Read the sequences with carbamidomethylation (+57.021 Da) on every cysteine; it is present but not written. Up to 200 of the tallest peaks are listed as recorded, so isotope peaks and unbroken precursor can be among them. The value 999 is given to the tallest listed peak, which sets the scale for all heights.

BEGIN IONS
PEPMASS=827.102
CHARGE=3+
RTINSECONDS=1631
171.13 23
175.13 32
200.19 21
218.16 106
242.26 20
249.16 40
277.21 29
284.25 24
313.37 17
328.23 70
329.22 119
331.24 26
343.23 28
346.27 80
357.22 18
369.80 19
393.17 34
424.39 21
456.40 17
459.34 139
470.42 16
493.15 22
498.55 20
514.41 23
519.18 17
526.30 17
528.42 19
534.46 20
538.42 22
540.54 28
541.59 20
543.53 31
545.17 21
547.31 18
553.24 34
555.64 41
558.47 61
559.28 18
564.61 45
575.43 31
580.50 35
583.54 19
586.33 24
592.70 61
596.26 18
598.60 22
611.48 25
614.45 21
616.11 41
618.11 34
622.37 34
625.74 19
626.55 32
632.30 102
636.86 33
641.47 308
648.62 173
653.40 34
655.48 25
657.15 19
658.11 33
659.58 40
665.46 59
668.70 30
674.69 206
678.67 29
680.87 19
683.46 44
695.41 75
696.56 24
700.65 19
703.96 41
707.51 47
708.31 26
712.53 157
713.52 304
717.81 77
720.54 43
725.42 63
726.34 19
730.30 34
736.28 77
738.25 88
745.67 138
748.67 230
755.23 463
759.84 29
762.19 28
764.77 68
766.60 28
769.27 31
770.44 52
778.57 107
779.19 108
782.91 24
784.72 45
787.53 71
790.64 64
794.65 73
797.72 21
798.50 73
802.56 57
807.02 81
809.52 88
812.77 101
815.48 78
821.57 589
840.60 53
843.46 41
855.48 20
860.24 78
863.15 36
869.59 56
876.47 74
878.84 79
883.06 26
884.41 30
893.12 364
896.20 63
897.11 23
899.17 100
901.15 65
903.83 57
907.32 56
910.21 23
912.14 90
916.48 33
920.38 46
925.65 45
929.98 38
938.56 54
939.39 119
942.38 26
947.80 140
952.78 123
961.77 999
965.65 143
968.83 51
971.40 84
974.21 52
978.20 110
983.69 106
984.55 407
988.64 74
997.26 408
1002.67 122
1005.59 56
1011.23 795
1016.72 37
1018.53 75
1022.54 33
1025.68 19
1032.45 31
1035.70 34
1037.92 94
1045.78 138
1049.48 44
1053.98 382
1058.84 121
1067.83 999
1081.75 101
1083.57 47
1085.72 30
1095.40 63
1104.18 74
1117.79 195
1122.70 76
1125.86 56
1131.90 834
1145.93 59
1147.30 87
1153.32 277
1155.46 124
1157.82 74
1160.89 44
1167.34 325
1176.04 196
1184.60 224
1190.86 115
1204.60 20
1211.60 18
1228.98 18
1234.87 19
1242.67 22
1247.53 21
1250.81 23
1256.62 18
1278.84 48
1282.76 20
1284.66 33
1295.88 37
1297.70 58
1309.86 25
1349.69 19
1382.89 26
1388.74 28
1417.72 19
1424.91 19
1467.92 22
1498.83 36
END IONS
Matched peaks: 961.77 (b18++) | 1067.83 (b20++) | 1131.90 (b21++) | 1011.23 (b19++) | 821.57 (prec-H2O+++) | 984.55 (b10) | 893.12 (b17++) | 1167.34 (b22++) | 641.47 (b18+++) | 748.67 (y13++) | 1184.60 (b12) | 674.69 (b19+++) | 1117.79 (y20-H2O++) | 648.62 (y11++) | 459.34 (y4) | 1155.46 (y21++) | 952.78 (b18-H2O++) | 1058.84 (b20-H2O++) | 329.22 (y3-NH3) | 1190.86 (y22++) | 778.57 (b22+++) | 218.16 (y2) | 1081.75 (y9) | 899.17 (y16++) | 346.27 (y3) | 695.41 (y6) | 558.47 (y5) | 1297.70 (b13) | 869.59 (b9) | 683.46 (b7) | 1295.88 (y11) | 343.23 (b4) | 696.56 (y6 M+1) | 171.13 (b2) | 559.28 (y5 M+1)
Peptide: VAGDIARGEDAELTTREHVLQAK
Match probability: 0.99
Modified residues: none; Monoisotopic mass: 2478.2827 Da; Intensity explained: 47%; Bond coverage: 15 of 22

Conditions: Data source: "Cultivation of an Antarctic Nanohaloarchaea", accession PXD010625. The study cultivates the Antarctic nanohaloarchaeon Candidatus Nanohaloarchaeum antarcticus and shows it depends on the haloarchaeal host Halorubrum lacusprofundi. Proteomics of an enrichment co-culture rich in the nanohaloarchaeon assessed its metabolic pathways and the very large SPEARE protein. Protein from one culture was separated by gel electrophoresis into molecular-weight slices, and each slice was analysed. Sample conditions: run type: fraction series; organism: Candidatus Nanohaloarchaeum antarcticus with Halorubrum lacusprofundi (enrichment co-culture); material: cells (whole cell protein extract); extract: SDS-PAGE gel slice, in-gel trypsin digest; fraction: gel slice 95-175 kDa. The protein sample was treated with trypsin for digestion. MS instrument: Orbitrap Fusion Lumos. Low-resolution MS/MS; allow 0.5 m/z on fragment masses.